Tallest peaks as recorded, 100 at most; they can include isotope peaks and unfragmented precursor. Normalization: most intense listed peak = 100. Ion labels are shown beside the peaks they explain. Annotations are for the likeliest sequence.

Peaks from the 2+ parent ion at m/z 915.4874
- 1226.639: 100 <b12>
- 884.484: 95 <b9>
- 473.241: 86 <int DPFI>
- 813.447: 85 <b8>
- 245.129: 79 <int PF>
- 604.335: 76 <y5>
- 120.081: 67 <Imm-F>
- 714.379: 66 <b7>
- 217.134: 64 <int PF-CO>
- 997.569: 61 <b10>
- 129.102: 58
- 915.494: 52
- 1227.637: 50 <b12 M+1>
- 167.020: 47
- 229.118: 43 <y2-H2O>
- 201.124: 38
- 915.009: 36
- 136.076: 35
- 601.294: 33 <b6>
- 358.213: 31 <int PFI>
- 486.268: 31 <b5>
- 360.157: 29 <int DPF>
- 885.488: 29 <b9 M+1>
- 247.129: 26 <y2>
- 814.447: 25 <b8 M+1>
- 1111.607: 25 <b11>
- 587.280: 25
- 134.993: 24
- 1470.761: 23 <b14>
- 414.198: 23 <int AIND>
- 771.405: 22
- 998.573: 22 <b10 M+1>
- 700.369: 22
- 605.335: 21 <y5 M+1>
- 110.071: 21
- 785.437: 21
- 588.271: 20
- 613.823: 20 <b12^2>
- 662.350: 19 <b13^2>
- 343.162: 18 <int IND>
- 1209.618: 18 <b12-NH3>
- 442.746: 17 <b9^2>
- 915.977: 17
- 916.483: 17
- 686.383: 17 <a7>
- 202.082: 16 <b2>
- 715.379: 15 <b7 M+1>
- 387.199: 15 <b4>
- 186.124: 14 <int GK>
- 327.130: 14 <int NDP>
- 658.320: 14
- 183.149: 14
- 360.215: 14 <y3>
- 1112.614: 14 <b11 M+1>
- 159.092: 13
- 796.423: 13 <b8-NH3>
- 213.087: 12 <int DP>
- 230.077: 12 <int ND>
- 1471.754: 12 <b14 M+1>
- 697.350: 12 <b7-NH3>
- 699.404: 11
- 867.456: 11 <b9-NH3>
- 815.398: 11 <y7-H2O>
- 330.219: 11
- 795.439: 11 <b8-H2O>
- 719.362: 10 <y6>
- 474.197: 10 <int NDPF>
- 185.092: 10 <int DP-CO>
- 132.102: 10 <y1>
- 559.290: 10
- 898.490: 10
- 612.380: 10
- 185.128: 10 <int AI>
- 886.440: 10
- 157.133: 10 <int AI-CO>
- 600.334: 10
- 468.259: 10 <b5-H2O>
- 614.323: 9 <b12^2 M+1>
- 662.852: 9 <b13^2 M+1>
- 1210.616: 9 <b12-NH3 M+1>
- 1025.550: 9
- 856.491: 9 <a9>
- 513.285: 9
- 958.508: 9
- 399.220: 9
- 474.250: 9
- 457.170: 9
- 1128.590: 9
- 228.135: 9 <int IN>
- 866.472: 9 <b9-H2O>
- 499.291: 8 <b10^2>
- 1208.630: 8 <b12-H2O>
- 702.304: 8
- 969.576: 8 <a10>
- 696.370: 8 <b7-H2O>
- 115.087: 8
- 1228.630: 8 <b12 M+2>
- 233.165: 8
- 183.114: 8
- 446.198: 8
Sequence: NSGKVDIVAINDPFIDL - confident
PTMs: none
Elemental formula: C82H132N20O27
Theoretical neutral mass: 1828.9571 Da
Backbone bonds with an ion: 14 of 16
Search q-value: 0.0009
From protein: Glyceraldehyde-3-phosphate dehydrogenase (GAPDH, P04406)
Measured neutral mass: 1828.960 Da

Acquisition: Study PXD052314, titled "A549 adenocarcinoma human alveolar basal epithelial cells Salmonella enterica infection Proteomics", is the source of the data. The study's record names Escherichia coli and Homo sapiens. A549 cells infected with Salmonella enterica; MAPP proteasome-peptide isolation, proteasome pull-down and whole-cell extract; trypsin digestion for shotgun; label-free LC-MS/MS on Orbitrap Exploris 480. No protease was used to prepare these peptides. Instrument: Orbitrap Exploris 480; fragmentation: HCD.